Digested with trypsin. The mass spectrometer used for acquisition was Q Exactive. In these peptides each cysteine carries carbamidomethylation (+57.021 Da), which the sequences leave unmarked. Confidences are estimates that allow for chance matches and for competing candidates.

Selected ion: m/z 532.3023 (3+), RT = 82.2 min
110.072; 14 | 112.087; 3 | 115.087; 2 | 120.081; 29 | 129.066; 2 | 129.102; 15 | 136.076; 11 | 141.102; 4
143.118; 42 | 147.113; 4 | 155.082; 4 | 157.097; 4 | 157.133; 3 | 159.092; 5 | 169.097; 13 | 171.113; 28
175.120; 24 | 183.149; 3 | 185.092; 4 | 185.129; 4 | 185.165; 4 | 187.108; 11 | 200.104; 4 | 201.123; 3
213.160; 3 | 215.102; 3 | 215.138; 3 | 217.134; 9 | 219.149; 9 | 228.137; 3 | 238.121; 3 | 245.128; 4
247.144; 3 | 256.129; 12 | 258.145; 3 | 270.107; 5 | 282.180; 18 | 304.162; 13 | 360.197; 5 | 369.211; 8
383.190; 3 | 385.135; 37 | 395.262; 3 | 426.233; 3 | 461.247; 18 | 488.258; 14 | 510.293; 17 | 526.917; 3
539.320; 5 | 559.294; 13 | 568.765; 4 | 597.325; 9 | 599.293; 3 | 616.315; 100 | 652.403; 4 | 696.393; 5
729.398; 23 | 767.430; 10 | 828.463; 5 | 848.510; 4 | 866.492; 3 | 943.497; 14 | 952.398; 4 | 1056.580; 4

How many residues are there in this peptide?
Length: 16 residues.

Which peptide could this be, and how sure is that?
- AVSPALLDVLGAQNAR: 99%

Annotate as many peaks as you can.
175.120 y1+ +R; 360.197 y3+ +NA; 488.258 y4+ +Q; 559.294 y5+ +A; 616.315 y6+ +G; 729.398 y7+ +L; 828.463 y8+ +V; 943.497 y9+ +D; 1056.580 y10+ +L; 171.113 b2+ +AV; 258.145 b3+ +S; 426.233 b5+ +PA; 539.320 b6+ +L; 652.403 b7+ +L; 767.430 b8+ +D; 866.492 b9+ +V; 599.293 y6-NH3+; 143.118 a2+; 129.066 int(GA); 141.102 int(PA-CO); 157.097 int(SP-CO); 157.133 int(AL-CO); 169.097 int(PA); 185.092 int(SP); 185.129 int(AL); 185.165 int(VL-CO); 187.108 int(VS); 200.104 int(AQ); 213.160 int(VL); 215.102 int(DV); 256.129 int(SPA); 282.180 int(PAL); 369.211 int(SPAL); 395.262 int(PALL); 510.293 int(PALLD); 112.087 R-NH3 immonium

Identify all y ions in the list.
y1, y3, y4, y5, y6, y7, y8, y9 and y10.

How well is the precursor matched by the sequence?
m/z calculated: 532.3019. Resulting error: +0.8 ppm.

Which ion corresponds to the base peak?
The peak at m/z 616.315 comes from y6+, that is, the last 6 residues (GAQNAR), charge 1+.

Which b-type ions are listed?
b2, b3, b5, b6, b7, b8 and b9.